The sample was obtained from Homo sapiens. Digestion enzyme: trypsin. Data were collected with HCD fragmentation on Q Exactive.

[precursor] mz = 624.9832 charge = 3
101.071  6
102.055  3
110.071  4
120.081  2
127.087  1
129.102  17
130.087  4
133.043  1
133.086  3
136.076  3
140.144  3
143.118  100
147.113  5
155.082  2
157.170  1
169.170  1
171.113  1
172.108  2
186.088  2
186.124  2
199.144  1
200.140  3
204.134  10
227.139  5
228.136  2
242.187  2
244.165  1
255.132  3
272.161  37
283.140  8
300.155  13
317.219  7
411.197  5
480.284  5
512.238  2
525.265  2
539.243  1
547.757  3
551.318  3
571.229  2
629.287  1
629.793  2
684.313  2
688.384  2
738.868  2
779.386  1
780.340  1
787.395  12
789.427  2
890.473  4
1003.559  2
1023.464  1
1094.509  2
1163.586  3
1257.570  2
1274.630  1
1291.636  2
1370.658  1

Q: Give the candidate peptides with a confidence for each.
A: (cam)-LEPGQQC(cam)LTTHAYLGK, probability 0.85; none of these, probability 0.15

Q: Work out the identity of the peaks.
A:
- Q immonium, 101.071
- E immonium, 102.055
- H immonium, 110.071
- internal PG-CO, 127.087
- y1-H2O, 129.102
- y1-NH3, 130.087
- C(cam) immonium, 133.043
- Y immonium, 136.076
- a1, 143.118
- y1, 147.113
- internal PG, 155.082
- b1, 171.113
- internal GQ, 186.088
- y2-H2O, 186.124
- y2, 204.134
- a2, 272.161
- internal PGQ, 283.140
- b2, 300.155
- y3, 317.219
- internal PGQQ, 411.197
- y4, 480.284
- y14³⁺, 525.265
- y5, 551.318
- internal PGQQC(cam), 571.229
- internal PGQQC(cam)L, 684.313
- y6, 688.384
- y13²⁺, 738.868
- y14²⁺, 787.395
- y7, 789.427
- y8, 890.473
- y9, 1003.559
- y10, 1163.586
- y11-NH3, 1274.630
- y11, 1291.636